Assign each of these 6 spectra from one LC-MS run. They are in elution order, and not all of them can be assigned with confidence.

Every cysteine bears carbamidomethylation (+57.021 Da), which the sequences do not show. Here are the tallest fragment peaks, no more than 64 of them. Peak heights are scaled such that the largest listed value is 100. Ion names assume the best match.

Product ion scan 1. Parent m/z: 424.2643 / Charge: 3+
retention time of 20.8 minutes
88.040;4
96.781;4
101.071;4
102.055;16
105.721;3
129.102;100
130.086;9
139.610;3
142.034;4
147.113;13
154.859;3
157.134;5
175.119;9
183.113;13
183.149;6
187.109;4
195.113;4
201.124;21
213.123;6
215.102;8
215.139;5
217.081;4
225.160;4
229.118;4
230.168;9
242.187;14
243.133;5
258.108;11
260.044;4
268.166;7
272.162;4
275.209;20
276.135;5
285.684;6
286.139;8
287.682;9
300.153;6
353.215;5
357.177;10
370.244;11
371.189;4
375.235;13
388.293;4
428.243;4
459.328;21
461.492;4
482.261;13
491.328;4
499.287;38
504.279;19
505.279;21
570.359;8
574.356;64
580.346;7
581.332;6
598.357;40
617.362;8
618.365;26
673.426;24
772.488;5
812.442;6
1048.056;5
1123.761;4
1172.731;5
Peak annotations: {"147.113": "y(1)", "275.209": "y(2)", "388.293": "y(3)", "459.328": "y(4)", "230.168": "y(4)^2", "574.356": "y(5)", "287.682": "y(5)^2", "673.426": "y(6)", "772.488": "y(7)", "242.187": "b(2)", "370.244": "b(3)", "499.287": "b(4)", "598.357": "b(5)", "129.102": "y(1)-H2O", "130.086": "y(1)-NH3", "225.160": "b(2)-NH3", "353.215": "b(3)-NH3", "482.261": "b(4)-NH3", "580.346": "b(5)-H2O", "581.332": "b(5)-NH3", "570.359": "a(5)", "187.109": "int(VD-CO)", "201.124": "int(EV-CO)", "215.102": "int(VD)", "229.118": "int(EV)", "258.108": "int(QE)", "286.139": "int(VDA)", "300.153": "int(DAL)", "357.177": "int(QEV)", "88.040": "D immonium", "101.071": "Q immonium", "102.055": "E immonium"}
Match: KIQEVVDALKK
Confidence: firm, 99%

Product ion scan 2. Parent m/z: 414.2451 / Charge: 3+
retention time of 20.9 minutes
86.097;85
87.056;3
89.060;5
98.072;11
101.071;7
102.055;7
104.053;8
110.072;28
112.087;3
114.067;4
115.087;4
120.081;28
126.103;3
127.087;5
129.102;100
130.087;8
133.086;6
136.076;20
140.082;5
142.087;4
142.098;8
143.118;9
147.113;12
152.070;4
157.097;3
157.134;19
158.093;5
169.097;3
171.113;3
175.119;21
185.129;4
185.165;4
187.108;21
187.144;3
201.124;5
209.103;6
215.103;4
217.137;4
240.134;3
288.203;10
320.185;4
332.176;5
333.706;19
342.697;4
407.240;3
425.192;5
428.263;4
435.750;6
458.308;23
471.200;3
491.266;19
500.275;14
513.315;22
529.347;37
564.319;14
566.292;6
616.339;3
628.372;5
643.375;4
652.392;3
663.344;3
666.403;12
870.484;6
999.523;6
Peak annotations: {"175.119": "y(1)", "288.203": "y(2)", "458.308": "y(4)", "529.347": "y(5)", "666.403": "y(6)", "333.706": "y(6)^2", "407.240": "y(7)^2", "435.750": "y(8)^2", "500.275": "y(9)^2", "564.319": "y(10)^2", "158.093": "y(1)-NH3", "491.266": "y(9)-H2O^2", "143.118": "int(GL-CO)", "171.113": "int(GL)", "209.103": "int(HA)", "471.200": "int(EGFH)", "86.097": "L/I immonium", "102.055": "E immonium", "110.072": "H immonium", "112.087": "R-NH3 immonium", "120.081": "F immonium"}
Match: LKEGFHAGLLR
Confidence: firm, 99%

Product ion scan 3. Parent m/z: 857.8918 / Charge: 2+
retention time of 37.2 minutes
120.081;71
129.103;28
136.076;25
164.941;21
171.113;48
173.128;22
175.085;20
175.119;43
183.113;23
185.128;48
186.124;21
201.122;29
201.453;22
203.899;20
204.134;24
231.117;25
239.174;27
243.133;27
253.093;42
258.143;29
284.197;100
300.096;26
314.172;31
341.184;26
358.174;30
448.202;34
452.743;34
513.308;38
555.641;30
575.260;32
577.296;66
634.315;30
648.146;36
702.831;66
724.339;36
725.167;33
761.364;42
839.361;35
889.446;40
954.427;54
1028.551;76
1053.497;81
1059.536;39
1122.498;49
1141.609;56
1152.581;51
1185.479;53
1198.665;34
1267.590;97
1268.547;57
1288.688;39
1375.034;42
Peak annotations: {"175.119": "y(1)", "954.427": "y(8)", "1053.497": "y(9)", "1152.581": "y(10)", "1267.590": "y(11)", "702.831": "y(12)^2", "448.202": "b(3)", "761.364": "b(6)", "314.172": "int(DVV)", "120.081": "F immonium", "136.076": "Y immonium"}
Match: FYHDVVFGCMNAVR
Confidence: good, 90%

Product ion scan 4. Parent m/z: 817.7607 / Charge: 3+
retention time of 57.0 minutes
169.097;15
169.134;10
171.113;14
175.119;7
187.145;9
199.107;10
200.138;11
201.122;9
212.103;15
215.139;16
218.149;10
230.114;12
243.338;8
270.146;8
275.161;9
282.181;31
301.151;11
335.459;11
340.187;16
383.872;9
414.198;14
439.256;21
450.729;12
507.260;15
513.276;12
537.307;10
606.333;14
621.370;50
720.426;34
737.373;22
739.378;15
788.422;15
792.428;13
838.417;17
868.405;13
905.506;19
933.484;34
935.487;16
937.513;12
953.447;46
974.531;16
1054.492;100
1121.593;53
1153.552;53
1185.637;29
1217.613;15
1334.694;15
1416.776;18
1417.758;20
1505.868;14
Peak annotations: {"218.149": "y(2)", "507.260": "y(5)", "606.333": "y(6)", "737.373": "y(7)", "953.447": "y(9)", "1054.492": "y(10)", "1153.552": "y(11)", "739.378": "y(14)^2", "301.151": "b(3)", "974.531": "b(10)", "1185.637": "b(12)", "200.138": "y(2)-H2O", "201.122": "y(2)-NH3", "169.097": "b(2)-NH3"}
Match: GKDVFIGVSAPNIVTSEMVASMAK
Confidence: good, 90%

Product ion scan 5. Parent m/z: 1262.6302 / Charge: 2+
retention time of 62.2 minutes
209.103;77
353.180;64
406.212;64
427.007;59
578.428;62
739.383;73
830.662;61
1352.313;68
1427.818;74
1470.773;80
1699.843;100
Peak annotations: {"406.212": "y(3)", "739.383": "y(6)", "1470.773": "y(13)", "209.103": "b(2)"}
Match: AHCSNVGVTQFVDTAVVGYLMQK
Confidence: tentative, 60%

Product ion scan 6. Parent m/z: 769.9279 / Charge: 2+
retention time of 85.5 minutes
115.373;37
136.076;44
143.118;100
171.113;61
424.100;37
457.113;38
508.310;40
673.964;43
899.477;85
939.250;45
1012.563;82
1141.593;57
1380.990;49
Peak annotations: {"508.310": "y(4)", "899.477": "y(7)", "1012.563": "y(8)", "1141.593": "y(9)", "171.113": "b(2)", "143.118": "a(2)", "136.076": "Y immonium"}
Match: GLLNELYDLFTLK
Confidence: good, 90%

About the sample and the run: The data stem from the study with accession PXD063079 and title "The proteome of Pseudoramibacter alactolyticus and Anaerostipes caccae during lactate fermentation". The study covers Anaerostipes caccae and Pseudoramibacter alactolyticus. Sample conditions: material: cells; time: mid-exponential phase. Proteins were digested with trypsin. For these measurements the instrument was Q Exactive and fragmentation was done by HCD.